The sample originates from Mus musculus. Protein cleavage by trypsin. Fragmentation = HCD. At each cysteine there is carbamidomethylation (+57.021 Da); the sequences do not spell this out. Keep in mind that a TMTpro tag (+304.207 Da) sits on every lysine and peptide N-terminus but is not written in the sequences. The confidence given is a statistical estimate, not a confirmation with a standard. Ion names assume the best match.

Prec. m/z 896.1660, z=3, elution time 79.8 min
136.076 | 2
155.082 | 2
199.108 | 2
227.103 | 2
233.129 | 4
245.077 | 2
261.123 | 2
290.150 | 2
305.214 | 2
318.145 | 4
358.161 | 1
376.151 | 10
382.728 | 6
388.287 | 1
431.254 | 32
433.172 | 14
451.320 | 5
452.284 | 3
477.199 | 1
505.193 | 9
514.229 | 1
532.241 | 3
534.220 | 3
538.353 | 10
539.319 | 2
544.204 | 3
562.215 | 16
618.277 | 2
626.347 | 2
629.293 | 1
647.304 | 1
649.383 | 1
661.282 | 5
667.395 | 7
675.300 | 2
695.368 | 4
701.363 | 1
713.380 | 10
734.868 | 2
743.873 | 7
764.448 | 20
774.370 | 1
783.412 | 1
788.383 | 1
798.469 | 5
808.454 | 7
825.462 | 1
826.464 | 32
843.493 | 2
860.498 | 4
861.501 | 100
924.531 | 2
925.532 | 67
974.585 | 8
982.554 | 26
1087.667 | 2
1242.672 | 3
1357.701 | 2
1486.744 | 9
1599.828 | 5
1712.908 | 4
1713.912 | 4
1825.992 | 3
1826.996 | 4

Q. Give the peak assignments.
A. y1 451.320 | y2 538.353 | y3 667.395 | y4 764.448 | y4^2+ 382.728 | y5 861.501 | y5^2+ 431.254 | y6 974.585 | y7 1087.667 | b1 452.284 | b2 539.319 | b3 626.347 | b4 713.380 | b5 826.464 | b6 925.532 | b7 982.554 | b9 1242.672 | b10 1357.701 | b11 1486.744 | b12 1599.828 | b13 1712.908 | b14 1825.992 | y3-H2O 649.383 | y5-H2O 843.493 | b4-H2O 695.368 | b5-H2O 808.454 | a5 798.469 | GP internal 155.082 | PE-CO internal 199.108 | PE internal 227.103 | PY-CO internal 233.129 | DE internal 245.077 | PY internal 261.123 | GPY internal 318.145 | DEI internal 358.161 | PYD internal 376.151 | GPYD internal 433.172 | PYDE internal 505.193 | PYDEI internal 618.277 | Y immonium 136.076 | tag ion 305.214 | b13 M+1 1713.912 | b14 M+1 1826.996

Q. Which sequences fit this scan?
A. FSSSIVGPYDEIILPPESK
Estimated confidence: 99%

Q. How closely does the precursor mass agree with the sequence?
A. The calculated m/z is 896.1660, so the error is 0.0 ppm.

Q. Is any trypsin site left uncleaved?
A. There are none.

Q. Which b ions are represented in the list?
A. b1, b2, b3, b4, b5, b6, b7, b9, b10, b11, b12, b13 and b14.